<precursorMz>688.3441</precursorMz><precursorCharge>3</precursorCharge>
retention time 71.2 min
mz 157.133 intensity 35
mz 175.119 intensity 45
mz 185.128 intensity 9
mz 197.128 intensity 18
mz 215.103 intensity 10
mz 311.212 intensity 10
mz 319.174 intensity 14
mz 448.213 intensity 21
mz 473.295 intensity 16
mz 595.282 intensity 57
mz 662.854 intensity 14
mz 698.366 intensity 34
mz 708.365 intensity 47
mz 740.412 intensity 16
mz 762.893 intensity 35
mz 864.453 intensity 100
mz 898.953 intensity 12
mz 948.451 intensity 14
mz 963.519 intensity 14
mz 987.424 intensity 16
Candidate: ALDGAEGC[+57.0215]VNLVGVLFESGR
Match confidence: highly likely
Alternatives: -
Precursor error: -2.4 ppm
Cleavages seen: 9 of 19
Source protein: NADH-ubiquinone oxidoreductase subunit (CCNA_03718, A0A0H3CCA7)
Species: Caulobacter vibrioides
Order not fixed by the main ion series: A1-L2, D3-N10, G13-V14, S18-G19
Interpreted peaks: {"a2": 157.133, "y1": 175.119, "b2": 185.128, "y3": 319.174, "y4": 448.213, "y5": 595.282, "y6": 708.365, "y8": 864.453, "y9": 963.519, "b10": 987.424}

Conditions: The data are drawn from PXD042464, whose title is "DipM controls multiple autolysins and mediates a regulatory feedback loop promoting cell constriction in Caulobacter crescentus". The sample under study is from Caulobacter vibrioides. The digest was prepared with trypsin. Acquired on Q Exactive Plus with HCD.